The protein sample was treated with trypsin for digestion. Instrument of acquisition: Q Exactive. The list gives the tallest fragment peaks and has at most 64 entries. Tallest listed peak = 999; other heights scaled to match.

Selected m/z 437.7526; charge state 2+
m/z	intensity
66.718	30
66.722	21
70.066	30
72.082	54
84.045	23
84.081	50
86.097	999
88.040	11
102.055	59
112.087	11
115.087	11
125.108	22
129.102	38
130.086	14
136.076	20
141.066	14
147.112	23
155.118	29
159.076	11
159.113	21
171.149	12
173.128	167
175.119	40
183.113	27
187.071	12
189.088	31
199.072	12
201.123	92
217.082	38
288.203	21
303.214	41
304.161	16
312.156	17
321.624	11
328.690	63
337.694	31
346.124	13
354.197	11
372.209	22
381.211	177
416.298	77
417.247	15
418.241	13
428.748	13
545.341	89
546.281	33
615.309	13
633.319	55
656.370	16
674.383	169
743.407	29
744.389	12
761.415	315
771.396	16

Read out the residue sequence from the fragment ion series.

The neutral mass of the precursor (m/z 437.7526, 2+) is 873.491 Da.

In the y series, reading runs from the C-terminus and begins at water plus a proton (19.018):
y1 147.112: +128.094 = K
y2 303.214: +156.102 = R
y3 416.298: +113.084 = L/I
y4 545.341: +129.043 = E
y5 674.383: +129.042 = E
y6 761.415: +87.032 = S
The last y ion falls 113.08 short of MH+, which corresponds to L/I

Sequence matched: LSEELRK (theoretical mass 873.492 Da). These steps cannot tell L from I.

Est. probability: 99%
Peak annotations: 86.097 [imm. L/I], 761.415 [y6], 381.211 [y6^2], 674.383 [y5], 173.128 [a2], 201.123 [b2], 545.341 [y4], 416.298 [y3], 328.690 [y5-18^2], 102.055 [imm. E], 84.081 [imm. K-17], 303.214 [y2], 217.082 [int(SE)], 129.102 [y1-18], 337.694 [y5^2], 189.088 [int(SE-28)], 743.407 [y6-18], 183.113 [b2-18], 147.112 [y1], 84.045 [imm. E-18], 372.209 [y6-18^2], 312.156 [b3-18], 656.370 [y5-18], 130.086 [y1-17], 428.748 [p-18^2], 346.124 [int(SEE)], 744.389 [y6-17], 199.072 [int(SE-18)], 112.087 [imm. R-17]